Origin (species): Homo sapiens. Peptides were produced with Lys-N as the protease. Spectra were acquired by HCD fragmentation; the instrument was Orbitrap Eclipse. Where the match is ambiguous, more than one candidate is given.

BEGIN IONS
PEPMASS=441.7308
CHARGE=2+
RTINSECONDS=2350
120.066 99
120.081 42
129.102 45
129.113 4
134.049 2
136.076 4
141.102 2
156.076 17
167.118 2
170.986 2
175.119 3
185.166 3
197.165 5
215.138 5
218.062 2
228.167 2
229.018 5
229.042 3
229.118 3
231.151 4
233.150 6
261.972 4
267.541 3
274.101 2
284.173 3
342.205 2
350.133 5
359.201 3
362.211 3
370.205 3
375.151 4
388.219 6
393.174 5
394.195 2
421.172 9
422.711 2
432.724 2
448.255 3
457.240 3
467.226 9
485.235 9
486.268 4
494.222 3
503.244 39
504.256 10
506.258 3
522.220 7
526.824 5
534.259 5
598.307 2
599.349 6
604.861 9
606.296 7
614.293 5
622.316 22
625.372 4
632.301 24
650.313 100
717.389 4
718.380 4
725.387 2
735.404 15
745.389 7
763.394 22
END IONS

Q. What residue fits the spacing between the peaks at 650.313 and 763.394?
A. The residue mass of leucine or isoleucine (L/I) is 113.084, which matches the gap of 113.081.

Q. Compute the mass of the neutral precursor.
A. Computed: 881.447 Da. Method: (m/z − 1.00728) × 2.

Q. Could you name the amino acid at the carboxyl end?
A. Threonine [T].

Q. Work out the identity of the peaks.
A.
ion	m/z
y(1)+	120.066
y(2)+	233.150
b(4)+	388.219
b(5)+	503.244
b(6)+	650.313
b(7)+	763.394
y(2)-H2O+	215.138
y(3)-H2O+	362.211
b(4)-H2O+	370.205
b(5)-H2O+	485.235
b(6)-H2O+	632.301
b(7)-H2O+	745.389
a(6)+	622.316
a(7)+	735.404
prec-H2O++	432.724
int(ASD)	274.101
int(SDF)	350.133
int(TASD)	375.151
int(ASDF)	421.172
immonium F	120.081

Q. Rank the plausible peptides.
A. KTASDFIT, 99%